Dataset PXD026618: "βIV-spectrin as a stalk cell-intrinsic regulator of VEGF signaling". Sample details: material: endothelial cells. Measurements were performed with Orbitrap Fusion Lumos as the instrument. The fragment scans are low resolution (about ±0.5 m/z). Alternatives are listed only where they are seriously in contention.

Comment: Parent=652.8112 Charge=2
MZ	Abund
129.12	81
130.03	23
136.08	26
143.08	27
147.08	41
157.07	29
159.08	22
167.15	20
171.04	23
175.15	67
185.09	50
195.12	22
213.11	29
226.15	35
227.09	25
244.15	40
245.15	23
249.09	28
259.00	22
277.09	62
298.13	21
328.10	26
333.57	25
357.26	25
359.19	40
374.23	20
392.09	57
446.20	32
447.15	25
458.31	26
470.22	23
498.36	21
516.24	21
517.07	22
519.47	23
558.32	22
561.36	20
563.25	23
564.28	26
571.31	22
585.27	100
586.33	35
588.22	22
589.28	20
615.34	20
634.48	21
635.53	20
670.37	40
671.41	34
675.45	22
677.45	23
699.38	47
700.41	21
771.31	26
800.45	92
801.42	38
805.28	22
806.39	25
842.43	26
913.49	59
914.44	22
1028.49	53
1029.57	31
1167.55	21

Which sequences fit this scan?
* M[+15.9949]EDLTNPEAIR (almost certain, 99%)

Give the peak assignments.
175.15 y1+; 359.19 y3+; 585.27 y5+; 699.38 y6+; 800.45 y7+; 913.49 y8+; 1028.49 y9+; 277.09 b2+; 392.09 b3+; 157.07 y1-H2O+; 470.22 y4-H2O+; 259.00 b2-H2O+; 588.22 b5-H2O+; 249.09 a2+; 586.33 y5+ 13C; 700.41 y6+ 13C; 801.42 y7+ 13C; 914.44 y8+ 13C; 1029.57 y9+ 13C

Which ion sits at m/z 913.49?
m/z 913.49 is assigned as y8+, that is, the last 8 residues (LTNPEAIR), charge 1+.

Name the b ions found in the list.
b2 and b3.

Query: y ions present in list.
y1, y3, y5, y6, y7, y8 and y9.